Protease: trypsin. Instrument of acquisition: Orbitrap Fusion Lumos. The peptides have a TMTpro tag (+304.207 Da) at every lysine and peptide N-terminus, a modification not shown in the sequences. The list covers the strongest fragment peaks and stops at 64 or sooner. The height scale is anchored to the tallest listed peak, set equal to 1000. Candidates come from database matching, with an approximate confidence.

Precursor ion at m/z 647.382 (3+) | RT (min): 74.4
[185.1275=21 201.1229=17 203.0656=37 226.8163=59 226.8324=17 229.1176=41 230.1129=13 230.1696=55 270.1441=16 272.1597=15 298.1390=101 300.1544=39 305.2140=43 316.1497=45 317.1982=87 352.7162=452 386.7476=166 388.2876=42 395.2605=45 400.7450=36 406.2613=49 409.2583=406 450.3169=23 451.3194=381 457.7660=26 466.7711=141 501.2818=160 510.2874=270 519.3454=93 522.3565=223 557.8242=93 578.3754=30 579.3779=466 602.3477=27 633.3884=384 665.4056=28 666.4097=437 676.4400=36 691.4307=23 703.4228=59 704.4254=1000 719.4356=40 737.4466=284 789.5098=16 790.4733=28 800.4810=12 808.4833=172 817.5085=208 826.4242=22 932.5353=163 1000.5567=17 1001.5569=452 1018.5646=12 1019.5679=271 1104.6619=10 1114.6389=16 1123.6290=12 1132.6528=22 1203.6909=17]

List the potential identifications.
TLNAIDSLAASGAK 99%

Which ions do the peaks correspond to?
ion	m/z
int. AI	185.1275
int. SL	201.1229
int. DS	203.0656
int. ID	229.1176
int. AAS	230.1129
int. SLA	272.1597
int. IDS-H2O	298.1390
int. AID	300.1544
tag ion	305.2140
int. IDS	316.1497
b1	406.2613
y1	451.3194
b2	519.3454
y2	522.3565
y3	579.3779
b3	633.3884
y4	666.4097
b4	704.4254
y5-H2O	719.4356
y5	737.4466
a5	789.5098
y6-H2O	790.4733
b5-NH3	800.4810
y6	808.4833
b5	817.5085
b6	932.5353
b7-H2O	1001.5569
b7	1019.5679
a8	1104.6619
b8-H2O	1114.6389
y9	1123.6290
b8	1132.6528
b9	1203.6909

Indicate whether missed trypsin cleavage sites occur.
Zero missed sites.